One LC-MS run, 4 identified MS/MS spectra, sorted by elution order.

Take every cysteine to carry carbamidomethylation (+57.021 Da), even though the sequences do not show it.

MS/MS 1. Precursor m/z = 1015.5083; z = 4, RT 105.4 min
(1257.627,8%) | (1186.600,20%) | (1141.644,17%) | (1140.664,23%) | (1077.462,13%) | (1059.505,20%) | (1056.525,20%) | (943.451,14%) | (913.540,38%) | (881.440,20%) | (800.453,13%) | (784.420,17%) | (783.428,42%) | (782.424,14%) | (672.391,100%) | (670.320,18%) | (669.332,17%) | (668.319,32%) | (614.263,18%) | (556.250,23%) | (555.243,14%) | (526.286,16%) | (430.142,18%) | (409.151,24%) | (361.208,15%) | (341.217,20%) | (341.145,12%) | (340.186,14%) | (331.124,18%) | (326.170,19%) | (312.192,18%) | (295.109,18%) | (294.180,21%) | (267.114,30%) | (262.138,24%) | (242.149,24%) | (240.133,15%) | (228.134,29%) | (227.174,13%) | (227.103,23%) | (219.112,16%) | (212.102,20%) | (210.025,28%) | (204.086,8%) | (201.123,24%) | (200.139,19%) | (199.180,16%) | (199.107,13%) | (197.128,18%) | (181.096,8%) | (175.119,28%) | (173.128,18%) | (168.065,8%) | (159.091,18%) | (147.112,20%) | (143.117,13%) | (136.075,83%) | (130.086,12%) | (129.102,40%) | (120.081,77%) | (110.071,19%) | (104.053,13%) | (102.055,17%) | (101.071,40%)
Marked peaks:
  147.112 y1 +K
  262.138 y2 +D
  361.208 y3 +V
  672.391 y6 +PTL
  800.453 y7 +Q
  913.540 y8 +L
  1140.664 y10 +NL
  295.109 b2 +YM
  409.151 b3 +N
  129.102 y1-H2O
  130.086 y1-NH3
  783.428 y7-NH3
  267.114 a2
  294.180 internal PTL-H2O
  312.192 internal PTL
  326.170 internal DLP
  340.186 internal PEL
  341.145 internal NPE
  341.217 internal LLN
  526.286 internal PTLVD
  101.071 imm Q
  102.055 imm E
  104.053 imm M
  110.071 imm H
  120.081 imm F
  136.075 imm Y
Putative peptide: YMNPELTDLPSPSFENAHDEYLQLLNLLQPTLVDK as its M+1 isotope - highly likely, 85%; other - less likely, 15%

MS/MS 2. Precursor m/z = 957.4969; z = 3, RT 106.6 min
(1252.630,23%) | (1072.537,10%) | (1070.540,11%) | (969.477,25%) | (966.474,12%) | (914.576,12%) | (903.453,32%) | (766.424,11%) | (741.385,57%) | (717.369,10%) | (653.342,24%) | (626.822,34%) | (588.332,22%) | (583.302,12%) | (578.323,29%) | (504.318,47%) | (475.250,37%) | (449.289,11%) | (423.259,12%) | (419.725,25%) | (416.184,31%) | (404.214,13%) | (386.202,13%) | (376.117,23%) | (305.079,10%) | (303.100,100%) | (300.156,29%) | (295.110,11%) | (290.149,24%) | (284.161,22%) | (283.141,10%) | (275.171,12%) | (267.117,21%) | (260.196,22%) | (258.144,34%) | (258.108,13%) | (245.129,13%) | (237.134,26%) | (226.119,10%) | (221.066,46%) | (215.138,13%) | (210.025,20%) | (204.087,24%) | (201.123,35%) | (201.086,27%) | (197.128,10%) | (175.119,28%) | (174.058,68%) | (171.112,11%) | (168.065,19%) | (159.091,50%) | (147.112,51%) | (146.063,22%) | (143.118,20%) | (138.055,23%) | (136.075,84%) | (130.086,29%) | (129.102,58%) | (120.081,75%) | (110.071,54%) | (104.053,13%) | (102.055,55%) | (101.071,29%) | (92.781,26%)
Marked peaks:
  147.112 y1 +K
  275.171 y2 +Q
  404.214 y3 +E
  475.250 y4 +A
  588.332 y5 +L
  717.369 y6 +E
  903.453 y7 +W
  237.134 b2 +HV
  449.289 b4 +LV
  578.323 b5 +E
  741.385 b6 +Y
  419.725 b7^2+ +P
  969.477 b8 +M
  1070.540 b9 +T
  129.102 y1-H2O
  130.086 y1-NH3
  258.144 y2-NH3
  386.202 y3-H2O
  583.302 b10-H2O^2+
  1252.630 b11-H2O
  626.822 b11-H2O^2+
  101.071 imm Q
  102.055 imm E
  104.053 imm M
  110.071 imm H
  136.075 imm Y
  159.091 imm W
Putative peptide: HVLVEYPMTLSLAAAQELWELAEQK as its M+1 isotope - highly likely, 85%; HVLVEYPMTLSLAAAQ(+0.98)ELWELAEQK - less likely, 5%
Either deamidation, or the instrument picked a heavier isotope.

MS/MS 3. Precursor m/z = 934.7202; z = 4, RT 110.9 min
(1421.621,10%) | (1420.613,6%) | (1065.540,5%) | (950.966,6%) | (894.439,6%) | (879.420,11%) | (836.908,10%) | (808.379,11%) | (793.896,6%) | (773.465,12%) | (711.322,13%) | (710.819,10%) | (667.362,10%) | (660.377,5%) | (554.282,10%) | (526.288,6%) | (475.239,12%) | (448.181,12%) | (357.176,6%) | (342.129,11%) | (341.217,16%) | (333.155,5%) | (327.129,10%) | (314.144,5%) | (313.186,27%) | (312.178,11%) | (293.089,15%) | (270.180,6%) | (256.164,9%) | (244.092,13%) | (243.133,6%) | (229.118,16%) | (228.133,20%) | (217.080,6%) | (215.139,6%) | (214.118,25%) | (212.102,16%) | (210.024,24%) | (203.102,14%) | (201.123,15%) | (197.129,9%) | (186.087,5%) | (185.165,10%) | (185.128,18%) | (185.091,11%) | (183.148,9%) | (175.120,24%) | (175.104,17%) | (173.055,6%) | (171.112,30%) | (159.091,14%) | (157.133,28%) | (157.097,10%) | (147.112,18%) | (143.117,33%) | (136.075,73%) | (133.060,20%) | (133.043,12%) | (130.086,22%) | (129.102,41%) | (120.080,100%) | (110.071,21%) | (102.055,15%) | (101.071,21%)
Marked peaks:
  175.120 y1 +R
  312.178 y2 +H
  475.239 y3 +Y
  808.379 y5 +WF
  879.420 y6 +A
  1420.613 y11
  710.819 y11^2+
  554.282 b5
  667.362 b6 +L
  183.148 a2
  526.288 a5
  314.144 internal QNA
  327.129 internal DPN
  333.155 internal NAF
  341.217 internal LVQ
  342.129 internal PED
  101.071 imm Q
  102.055 imm E
  110.071 imm H
  120.080 imm F
  136.075 imm Y
  159.091 imm W
  711.322 y11^2+ 13C
  1421.621 y11 13C
Putative peptide: LPEDVLLKELELVQNAFFTDPNDQSAWFYHR as its M+1 isotope - highly likely, 85%; other - less likely, 15%

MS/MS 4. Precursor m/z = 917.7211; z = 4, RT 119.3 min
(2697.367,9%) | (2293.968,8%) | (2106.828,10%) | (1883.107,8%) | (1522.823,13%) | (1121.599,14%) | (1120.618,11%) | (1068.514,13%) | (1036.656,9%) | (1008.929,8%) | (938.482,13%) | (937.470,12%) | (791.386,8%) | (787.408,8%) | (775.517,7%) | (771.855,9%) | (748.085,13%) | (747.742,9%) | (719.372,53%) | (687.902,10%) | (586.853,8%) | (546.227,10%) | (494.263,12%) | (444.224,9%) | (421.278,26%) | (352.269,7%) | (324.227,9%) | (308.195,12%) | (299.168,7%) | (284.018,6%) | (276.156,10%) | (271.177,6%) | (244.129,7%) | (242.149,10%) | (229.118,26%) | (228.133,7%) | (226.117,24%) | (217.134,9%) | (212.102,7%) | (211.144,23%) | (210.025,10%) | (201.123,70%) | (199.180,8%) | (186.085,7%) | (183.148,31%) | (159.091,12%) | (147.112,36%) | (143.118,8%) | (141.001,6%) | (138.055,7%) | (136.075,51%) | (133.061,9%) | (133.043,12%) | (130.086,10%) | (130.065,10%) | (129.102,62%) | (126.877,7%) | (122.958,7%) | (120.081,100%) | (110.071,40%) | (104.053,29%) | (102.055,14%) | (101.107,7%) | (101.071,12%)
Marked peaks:
  147.112 y1 +K
  276.156 y2 +E
  494.263 y4 +FA
  719.372 y6 +PQ
  937.470 y8 +AF
  1068.514 y9 +M
  1120.618 y19^2+
  229.118 b2 +DL
  129.102 y1-H2O
  130.086 y1-NH3
  201.123 a2
  183.148 internal IP-CO
  211.144 internal IP
  226.117 internal PQ
  242.149 internal LQ
  244.129 internal DK
  308.195 internal IPP
  324.227 internal PII
  421.278 internal IPPI
  444.224 internal AFPQ
  101.071 imm Q
  101.107 imm K
  102.055 imm E
  104.053 imm M
  110.071 imm H
  120.081 imm F
Putative peptide: DLFDSMDKTSSSIPPIILLQFLHMAFPQFAEK as its M+1 isotope - highly likely, 90%

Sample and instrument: Source species: Homo sapiens. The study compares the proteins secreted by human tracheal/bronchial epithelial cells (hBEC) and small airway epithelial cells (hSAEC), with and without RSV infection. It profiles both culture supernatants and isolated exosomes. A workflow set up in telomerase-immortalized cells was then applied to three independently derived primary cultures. The enzyme used for digestion was trypsin. The technique used to fragment the peptides was HCD.